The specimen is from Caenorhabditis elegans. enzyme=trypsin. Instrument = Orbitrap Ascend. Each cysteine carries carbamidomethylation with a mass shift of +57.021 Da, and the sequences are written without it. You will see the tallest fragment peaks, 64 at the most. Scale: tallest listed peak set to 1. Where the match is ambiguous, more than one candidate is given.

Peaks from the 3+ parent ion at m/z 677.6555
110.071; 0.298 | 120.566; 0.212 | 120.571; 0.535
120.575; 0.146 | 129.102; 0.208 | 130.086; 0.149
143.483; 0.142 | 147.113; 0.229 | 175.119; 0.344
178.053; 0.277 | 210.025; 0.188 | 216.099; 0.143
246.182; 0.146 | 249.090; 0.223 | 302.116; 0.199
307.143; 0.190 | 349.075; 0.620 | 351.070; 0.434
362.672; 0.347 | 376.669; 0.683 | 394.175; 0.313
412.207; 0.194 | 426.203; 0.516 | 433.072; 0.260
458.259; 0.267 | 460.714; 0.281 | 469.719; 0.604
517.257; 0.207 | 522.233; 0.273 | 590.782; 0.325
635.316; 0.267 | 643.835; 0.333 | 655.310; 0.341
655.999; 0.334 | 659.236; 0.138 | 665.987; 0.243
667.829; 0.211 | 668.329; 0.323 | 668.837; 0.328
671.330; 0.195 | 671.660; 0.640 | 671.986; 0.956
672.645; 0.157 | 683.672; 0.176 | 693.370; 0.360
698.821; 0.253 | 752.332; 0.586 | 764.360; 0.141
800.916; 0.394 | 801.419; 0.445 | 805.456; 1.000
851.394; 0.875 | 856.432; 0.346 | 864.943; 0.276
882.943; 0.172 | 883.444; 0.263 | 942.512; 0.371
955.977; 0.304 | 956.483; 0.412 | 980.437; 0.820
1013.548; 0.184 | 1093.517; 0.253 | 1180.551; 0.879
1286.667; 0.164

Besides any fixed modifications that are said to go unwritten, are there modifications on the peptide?
No, there is none to report.

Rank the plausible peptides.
{"ANDKGEHVSIESEIQSCK": "very high"}

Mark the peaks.
H immonium (110.071) | y1-H2O+ (129.102) | y1-NH3+ (130.086) | y1+ (147.113) | internal QS (216.099) | y2+ (307.143) | b7++ (376.669) | y3+ (394.175) | b8++ (426.203) | b9-H2O++ (460.714) | b9++ (469.719) | b10-H2O++ (517.257) | y4+ (522.233) | b11++ (590.782) | y5+ (635.316) | b13++ (698.821) | b7+ (752.332) | y6+ (764.360) | b8+ (851.394) | y8+ (980.437) | y9+ (1093.517) | b11+ (1180.551)

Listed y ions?
y1, y2, y3, y4, y5, y6, y8 and y9.